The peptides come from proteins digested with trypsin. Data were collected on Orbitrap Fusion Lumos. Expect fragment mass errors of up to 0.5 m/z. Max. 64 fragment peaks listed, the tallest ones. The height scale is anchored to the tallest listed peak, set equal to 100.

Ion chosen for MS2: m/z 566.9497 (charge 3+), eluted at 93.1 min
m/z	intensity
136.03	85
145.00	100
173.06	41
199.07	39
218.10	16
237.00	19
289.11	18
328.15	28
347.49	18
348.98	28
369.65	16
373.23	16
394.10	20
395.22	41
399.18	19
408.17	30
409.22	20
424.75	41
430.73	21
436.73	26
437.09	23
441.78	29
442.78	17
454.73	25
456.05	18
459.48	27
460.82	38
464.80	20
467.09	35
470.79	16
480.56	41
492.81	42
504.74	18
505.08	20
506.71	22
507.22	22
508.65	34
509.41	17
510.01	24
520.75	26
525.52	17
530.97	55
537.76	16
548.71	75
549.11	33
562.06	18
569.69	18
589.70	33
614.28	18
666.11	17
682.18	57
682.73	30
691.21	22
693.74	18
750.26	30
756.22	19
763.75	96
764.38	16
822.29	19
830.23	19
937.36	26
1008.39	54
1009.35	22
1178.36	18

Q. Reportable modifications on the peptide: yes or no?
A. No reportable modification.

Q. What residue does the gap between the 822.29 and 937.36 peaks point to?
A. A residue mass of 115.03, that of aspartate (D), matches the observed gap of 115.07.

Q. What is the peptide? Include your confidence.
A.
- TAYGQGLADEFEKAAK (confidence 0.99)

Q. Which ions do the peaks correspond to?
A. imm(Y) 136.03, a2+ 145.00, b2+ 173.06, y2+ 218.10, y3+ 289.11, y6++ 347.49, y4-H2O+ 399.18, y9++ 505.08, y11++ 589.70, y13++ 682.18, b7+ 691.21, y14++ 763.75, y7+ 822.29, y8+ 937.36, y9+ 1008.39, y9+ 13C 1009.35

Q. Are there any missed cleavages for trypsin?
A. 1 (after K13).

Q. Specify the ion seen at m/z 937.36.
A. mz=937.36; ion=y8+; description=the last 8 residues (DEFEKAAK), charge 1+

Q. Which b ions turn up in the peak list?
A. b2 and b7.

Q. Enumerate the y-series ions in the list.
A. y2, y3, y6, y7, y8, y9, y11, y13 and y14.